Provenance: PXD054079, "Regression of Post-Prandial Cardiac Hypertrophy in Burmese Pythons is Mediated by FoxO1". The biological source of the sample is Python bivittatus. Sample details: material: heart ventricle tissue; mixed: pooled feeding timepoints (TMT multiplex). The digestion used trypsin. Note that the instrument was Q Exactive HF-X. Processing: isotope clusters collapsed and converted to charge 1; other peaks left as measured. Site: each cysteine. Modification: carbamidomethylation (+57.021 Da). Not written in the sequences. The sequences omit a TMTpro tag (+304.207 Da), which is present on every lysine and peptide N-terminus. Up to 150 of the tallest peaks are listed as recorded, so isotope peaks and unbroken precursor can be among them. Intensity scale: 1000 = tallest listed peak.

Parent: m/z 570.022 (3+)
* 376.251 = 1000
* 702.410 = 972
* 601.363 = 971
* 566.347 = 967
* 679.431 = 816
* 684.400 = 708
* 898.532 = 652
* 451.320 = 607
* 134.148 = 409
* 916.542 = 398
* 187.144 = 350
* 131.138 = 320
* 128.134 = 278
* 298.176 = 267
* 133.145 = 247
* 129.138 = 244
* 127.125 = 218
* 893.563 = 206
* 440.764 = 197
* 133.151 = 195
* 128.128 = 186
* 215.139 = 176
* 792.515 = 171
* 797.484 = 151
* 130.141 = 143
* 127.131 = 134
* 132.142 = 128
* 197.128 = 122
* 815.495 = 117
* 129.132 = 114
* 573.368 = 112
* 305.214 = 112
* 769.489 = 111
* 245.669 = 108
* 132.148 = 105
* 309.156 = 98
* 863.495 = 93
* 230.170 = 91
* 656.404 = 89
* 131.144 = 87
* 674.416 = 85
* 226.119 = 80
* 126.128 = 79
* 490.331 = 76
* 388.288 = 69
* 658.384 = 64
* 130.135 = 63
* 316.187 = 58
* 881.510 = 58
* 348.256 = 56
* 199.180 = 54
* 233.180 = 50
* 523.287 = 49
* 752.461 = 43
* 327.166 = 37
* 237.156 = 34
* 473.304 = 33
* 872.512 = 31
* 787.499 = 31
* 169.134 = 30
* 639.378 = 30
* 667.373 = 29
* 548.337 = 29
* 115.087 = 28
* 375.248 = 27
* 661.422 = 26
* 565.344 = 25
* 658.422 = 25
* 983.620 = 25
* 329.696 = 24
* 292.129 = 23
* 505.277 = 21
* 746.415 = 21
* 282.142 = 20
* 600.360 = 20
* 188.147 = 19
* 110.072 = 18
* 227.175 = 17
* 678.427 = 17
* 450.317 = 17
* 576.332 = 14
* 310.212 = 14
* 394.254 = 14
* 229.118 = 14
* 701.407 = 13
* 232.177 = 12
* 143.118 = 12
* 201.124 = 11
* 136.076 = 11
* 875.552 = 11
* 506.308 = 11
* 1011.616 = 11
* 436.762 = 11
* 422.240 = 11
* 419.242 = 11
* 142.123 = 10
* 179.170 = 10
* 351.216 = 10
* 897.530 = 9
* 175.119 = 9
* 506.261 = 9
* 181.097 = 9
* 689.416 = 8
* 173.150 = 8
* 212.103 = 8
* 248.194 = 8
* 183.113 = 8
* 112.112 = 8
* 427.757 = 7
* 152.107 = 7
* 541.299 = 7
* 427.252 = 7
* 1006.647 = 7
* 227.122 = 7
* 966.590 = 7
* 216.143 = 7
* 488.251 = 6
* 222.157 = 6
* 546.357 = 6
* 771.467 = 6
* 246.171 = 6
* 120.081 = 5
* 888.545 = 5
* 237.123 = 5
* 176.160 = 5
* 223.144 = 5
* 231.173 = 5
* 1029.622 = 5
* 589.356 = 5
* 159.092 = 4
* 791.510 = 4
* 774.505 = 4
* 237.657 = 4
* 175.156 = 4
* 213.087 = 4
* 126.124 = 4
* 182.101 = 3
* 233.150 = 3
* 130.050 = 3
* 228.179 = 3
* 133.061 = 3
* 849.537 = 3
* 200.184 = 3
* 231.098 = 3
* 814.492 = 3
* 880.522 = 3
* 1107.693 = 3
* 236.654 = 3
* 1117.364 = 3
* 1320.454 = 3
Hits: {"APQTITILDK": "99%"}
PTMs: only the fixed ones
Theoretical neutral mass: 1707.0428 Da
Share of listed intensity explained: 87%
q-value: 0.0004
Protein match: Alpha-2-macroglobulin (LOC103057914, A0A9F5J5F3)
Organism: Python bivittatus
Precursor neutral mass: 1707.044 Da
Annotated peaks: 376.251 is b1, 702.410 is b4, 601.363 is b3, 566.347 is y2, 679.431 is y3, 684.400 is b4-18, 898.532 is b6-18, 451.320 is y1, 134.148 is reporter, 916.542 is b6, 187.144 is int TI-28, 131.138 is reporter, 128.134 is reporter, 298.176 is int TIT-18, 133.145 is reporter, 129.138 is reporter, 127.125 is reporter, 893.563 is y5, 133.151 is reporter, 128.128 is reporter, 215.139 is int TI, 792.515 is y4, 797.484 is b5-18, 130.141 is reporter, 127.131 is reporter, 132.142 is reporter, 197.128 is int TI-18, 815.495 is b5, 129.132 is reporter, 573.368 is a3, 305.214 is tag ion, 132.148 is reporter, 309.156 is int PQT-18, 131.144 is reporter, 674.416 is a4, 226.119 is int PQ, 126.128 is reporter, 130.135 is reporter, 316.187 is int TIT, 348.256 is a1, 199.180 is int IL-28, 327.166 is int PQT, 473.304 is b2, 787.499 is a5, 548.337 is y2-18, 661.422 is y3-18, 188.147 is int TI-28 isotope, 227.175 is int IL, 229.118 is int LD, 201.124 is int LD-28, 875.552 is y5-18, 1011.616 is b7-18, 541.299 is int PQTIT, 1006.647 is y6, 227.122 is int PQ isotope, 216.143 is int TI isotope, 888.545 is a6, 1029.622 is b7, 774.505 is y4-18, 126.124 is reporter, 228.179 is int IL isotope, 200.184 is int IL-28 isotope, 1107.693 is y7